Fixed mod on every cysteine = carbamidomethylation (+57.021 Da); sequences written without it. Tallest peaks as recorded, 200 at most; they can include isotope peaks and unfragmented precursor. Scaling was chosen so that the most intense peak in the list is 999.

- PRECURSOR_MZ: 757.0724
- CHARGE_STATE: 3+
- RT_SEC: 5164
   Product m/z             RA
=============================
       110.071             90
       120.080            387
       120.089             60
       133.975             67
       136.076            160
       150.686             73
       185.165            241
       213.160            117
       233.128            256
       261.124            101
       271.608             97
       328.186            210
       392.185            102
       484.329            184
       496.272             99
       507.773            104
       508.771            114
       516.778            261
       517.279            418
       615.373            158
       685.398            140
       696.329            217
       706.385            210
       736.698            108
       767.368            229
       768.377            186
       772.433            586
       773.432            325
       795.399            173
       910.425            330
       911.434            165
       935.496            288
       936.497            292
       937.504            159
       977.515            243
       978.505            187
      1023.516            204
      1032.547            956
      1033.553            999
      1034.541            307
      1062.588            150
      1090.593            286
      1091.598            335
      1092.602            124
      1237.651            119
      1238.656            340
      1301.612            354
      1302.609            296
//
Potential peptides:
#1 VSNELHSPLLFPYSNSPVLR, 0.90
Elemental formula: C104H161N27O30 | Calculated mass: 2268.1903 Da | Error: +2.2 ppm | Bond coverage: 8 of 19 | Protein's organism: Toxoplasma gondii | Neutral mass: 2268.195 Da | Order taken from the database: V1-S7, P8-L9, N15-S16, P17-R20
What each peak is: 484.329 = y_4, 685.398 = y_6, 772.433 = y_7, 935.496 = y_8, 1032.547 = y_9, 516.778 = y_9^2, 767.368 = b_7, 977.515 = b_9, 1090.593 = b_10, 1237.651 = b_11, 507.773 = y_9-H2O^2, 185.165 = VL-CO internal, 213.160 = VL internal, 233.128 = PY-CO internal, 261.124 = PY internal, 110.071 = H immonium, 120.080 = F immonium, 136.076 = Y immonium, 768.377 = b_7 iso1, 773.432 = y_7 iso1, 936.497 = y_8 iso1, 937.504 = y_8 iso2, 1033.553 = y_9 iso1, 1091.598 = b_10 iso1, 1092.602 = b_10 iso2

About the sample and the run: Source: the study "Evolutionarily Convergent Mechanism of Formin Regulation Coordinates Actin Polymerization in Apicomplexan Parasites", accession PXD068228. Sample: Toxoplasma gondii ME49. Sample conditions: strain: ME49; extract: in-gel tryptic digest. Digestion was done with trypsin. What were the spectra measured on? Orbitrap Eclipse.